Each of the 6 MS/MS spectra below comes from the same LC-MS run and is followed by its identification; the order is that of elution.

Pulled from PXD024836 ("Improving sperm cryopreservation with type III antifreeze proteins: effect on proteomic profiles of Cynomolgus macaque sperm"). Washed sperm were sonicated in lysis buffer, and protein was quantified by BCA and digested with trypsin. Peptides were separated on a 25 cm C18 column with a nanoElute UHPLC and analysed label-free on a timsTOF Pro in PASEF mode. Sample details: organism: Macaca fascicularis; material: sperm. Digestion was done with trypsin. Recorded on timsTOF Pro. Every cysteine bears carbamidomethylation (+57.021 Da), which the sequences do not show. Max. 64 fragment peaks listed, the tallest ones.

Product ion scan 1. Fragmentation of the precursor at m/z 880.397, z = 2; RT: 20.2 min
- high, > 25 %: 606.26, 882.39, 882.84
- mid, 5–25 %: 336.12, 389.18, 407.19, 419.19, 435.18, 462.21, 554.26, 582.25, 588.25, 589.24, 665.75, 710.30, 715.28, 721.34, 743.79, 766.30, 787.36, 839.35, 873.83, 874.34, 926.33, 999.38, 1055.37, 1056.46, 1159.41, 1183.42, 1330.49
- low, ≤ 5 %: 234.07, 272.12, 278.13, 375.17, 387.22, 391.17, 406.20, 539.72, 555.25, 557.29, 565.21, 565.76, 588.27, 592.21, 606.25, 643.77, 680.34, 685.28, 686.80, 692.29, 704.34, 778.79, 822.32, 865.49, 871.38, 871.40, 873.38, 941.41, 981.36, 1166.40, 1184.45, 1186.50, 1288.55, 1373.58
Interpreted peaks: y4-NH3 389.18; y15 2+ 787.36; y9-H2O 2+ 462.21; y7 721.34; y10 1056.46; y4 406.20; y12 2+ 643.77; y13 1373.58; b6-H2O 557.29; b4 387.22; b7 704.34; p-H2O 2+ 871.40; y9 941.41
Proposed peptide: VSSISTEDGYTDVSSGR (prob. 0.90)
Chemical formula: C71H114N20O32

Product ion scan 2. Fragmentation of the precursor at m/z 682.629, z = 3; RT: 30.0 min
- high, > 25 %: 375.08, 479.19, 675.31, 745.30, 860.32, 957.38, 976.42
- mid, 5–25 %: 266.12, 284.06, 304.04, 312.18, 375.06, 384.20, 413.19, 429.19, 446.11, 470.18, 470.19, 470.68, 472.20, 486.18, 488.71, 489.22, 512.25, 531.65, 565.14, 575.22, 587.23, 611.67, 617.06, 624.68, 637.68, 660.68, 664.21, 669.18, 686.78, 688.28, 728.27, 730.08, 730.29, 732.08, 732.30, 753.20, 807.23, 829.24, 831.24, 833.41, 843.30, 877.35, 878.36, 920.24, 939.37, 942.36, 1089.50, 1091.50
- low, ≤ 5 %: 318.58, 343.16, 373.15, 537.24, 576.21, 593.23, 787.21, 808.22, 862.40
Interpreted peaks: y8 957.38; b7 976.42; y7 860.32; y8 2+ 479.19; y6 745.30; b5 675.31; b4 512.25; b8 1089.50; y3 472.20; b3 384.20; y4 587.23; y7-NH3 843.30; y2 312.18; y8-H2O 2+ 470.19; b7 2+ 488.71; y5 688.28; y6-NH3 728.27; y8-NH3 2+ 470.68; HQ internal 266.12; HQY internal 429.19; y8-H2O 939.37; FHQ internal 413.19; QYWD internal 593.23; y6 2+ 373.15
Proposed peptide: VFHQYWDIPDGTDCHR (prob. 0.99)
Chemical formula: C91H124N26O27S

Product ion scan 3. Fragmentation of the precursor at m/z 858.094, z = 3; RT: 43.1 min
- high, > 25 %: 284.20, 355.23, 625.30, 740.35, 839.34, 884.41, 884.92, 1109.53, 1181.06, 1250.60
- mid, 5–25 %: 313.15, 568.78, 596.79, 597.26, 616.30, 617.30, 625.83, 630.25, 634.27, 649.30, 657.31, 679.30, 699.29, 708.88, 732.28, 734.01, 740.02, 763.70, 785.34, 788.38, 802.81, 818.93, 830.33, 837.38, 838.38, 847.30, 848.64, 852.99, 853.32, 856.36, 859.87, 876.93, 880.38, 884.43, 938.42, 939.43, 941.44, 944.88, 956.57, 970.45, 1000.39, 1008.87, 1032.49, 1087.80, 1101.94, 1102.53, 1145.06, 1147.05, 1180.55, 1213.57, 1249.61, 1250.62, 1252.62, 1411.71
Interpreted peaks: y21 2+ 1109.53; y11 2+ 625.30; b3 284.20; y11 isotope 1250.60; y23 2+ isotope 1181.06; b4 355.23; y8 isotope 939.43; y8 938.42; y11 1249.61; y22 3+ 763.70; y19 2+ 1032.49; y23 2+ 1180.55; y5 649.30; y11-H2O 2+ 616.30; y22 2+ 1145.06; y7 837.38
Proposed peptide: VLAAPGPTDETTGIPTLTSTSYSHR (prob. 0.90)
Chemical formula: C111H178N30O40

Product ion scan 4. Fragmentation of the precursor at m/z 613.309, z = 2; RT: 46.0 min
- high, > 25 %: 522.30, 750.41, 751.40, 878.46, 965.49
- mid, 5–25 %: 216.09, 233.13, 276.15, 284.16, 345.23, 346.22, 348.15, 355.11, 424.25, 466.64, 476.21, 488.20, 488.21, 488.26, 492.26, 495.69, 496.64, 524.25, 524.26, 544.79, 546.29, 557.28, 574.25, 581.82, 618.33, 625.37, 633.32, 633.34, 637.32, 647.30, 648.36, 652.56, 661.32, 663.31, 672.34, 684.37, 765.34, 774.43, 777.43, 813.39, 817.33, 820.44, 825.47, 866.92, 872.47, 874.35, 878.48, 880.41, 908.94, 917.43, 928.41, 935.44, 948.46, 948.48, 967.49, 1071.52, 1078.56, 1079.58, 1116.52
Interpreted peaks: y8 965.49; y6 750.41; y4 522.30; y5 637.32; b4 476.21; y8-NH3 948.48; b3-CH4SO 284.16; y7 878.48; a2 233.13
Proposed peptide: M[Oxidation]LSQLDLFSR (prob. 0.90)
Chemical formula: C53H88N14O17S

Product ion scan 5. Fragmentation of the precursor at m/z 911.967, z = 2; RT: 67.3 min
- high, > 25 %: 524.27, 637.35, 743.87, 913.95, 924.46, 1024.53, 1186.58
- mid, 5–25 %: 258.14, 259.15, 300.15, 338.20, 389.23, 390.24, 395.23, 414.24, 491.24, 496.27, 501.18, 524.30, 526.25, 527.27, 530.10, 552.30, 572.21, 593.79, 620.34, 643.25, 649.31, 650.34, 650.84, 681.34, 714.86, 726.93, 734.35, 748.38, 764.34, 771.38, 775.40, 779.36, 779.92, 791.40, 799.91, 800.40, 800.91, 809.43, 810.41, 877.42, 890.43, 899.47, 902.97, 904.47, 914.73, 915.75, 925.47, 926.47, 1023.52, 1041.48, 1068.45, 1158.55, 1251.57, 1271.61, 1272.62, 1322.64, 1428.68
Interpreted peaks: b5 524.27; y9 1186.58; b6 637.35; y7 924.46; y8 isotope 1024.53; LYVD internal 491.24; y8 1023.52; y10 2+ isotope 650.84; y10 2+ 650.34; y11 2+ 714.86; y6 809.43; b7 800.40; y13-NH3 2+ 791.40; b8 899.47; y12-H2O 2+ 734.35; b4 395.23; LGE internal 300.15; y3 389.23; y13 2+ 799.91; b3 338.20; y2-H2O 258.14; y9 2+ 593.79; y5 681.34; y4 552.30; y11 1428.68; p-H2O 2+ 902.97
Proposed peptide: [Gln->pyro-Glu]-QLLGELYVDKEYLEK (prob. 0.99)
Chemical formula: C85H131N17O27

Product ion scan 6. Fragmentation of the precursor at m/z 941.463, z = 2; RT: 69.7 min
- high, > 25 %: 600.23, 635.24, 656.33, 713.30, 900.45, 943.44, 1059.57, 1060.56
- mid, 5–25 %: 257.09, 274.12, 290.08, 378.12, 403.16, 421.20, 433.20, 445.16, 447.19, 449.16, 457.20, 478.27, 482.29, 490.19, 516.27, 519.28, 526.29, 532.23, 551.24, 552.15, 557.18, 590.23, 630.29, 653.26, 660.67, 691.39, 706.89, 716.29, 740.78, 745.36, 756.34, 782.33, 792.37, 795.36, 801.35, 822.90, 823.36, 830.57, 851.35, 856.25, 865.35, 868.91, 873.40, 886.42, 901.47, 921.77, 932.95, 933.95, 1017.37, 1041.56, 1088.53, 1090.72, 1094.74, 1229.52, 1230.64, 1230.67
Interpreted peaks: y9 1059.57; b5-H2O 635.24; b4 490.19; b2 274.12; b5 653.26; b3 403.16; b7 823.36; p-NH3 2+ 932.95; a7 795.36; y9-H2O 1041.56
Proposed peptide: LCESYGLPLTEDILMK (prob. 0.90)
Chemical formula: C83H136N18O27S2